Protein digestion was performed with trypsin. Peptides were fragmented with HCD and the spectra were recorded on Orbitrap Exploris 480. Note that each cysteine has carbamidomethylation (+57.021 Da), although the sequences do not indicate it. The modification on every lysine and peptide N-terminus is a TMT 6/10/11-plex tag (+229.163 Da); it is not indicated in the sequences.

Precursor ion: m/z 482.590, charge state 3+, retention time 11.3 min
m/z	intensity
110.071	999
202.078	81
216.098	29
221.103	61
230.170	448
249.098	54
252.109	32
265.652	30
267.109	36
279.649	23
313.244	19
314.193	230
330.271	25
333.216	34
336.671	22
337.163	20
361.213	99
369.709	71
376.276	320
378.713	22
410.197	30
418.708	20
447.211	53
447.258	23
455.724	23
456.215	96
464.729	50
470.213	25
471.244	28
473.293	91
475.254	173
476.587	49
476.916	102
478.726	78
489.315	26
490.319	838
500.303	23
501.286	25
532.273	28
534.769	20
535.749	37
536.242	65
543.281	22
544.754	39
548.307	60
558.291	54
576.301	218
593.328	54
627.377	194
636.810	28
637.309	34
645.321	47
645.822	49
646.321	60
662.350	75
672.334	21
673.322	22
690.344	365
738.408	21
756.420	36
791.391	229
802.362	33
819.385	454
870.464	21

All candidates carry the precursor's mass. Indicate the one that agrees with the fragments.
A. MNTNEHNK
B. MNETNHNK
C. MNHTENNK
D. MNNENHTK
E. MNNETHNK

A
Number of matched b and y ions: 15 for A, 10 for B, 7 for C, 5 for D and 10 for E.

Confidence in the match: very high
Peak annotations:
110.07: Imm-H
216.10: int. NT
230.17: intact tag
249.10: int. EH-H2O
252.11: int. HN
267.11: int. EH
314.19: y_3++
333.22: a_1
361.21: b_1
369.71: y_4-H2O++
376.28: y_1
378.71: y_4++
447.26: a_2
470.21: b_6-NH3++
473.29: y_2-NH3
475.25: b_2
476.59: parent-H2O+++
476.92: parent-NH3+++
478.73: b_6++
490.32: y_2
534.77: y_7-NH3++
535.75: b_7++
543.28: y_7++
548.31: a_3
558.29: b_3-H2O
576.30: b_3
627.38: y_3
662.35: a_4
672.33: b_4-H2O
673.32: b_4-NH3
690.34: b_4
738.41: y_4-H2O
756.42: y_4
791.39: a_5
802.36: b_5-NH3
819.39: b_5
870.46: y_5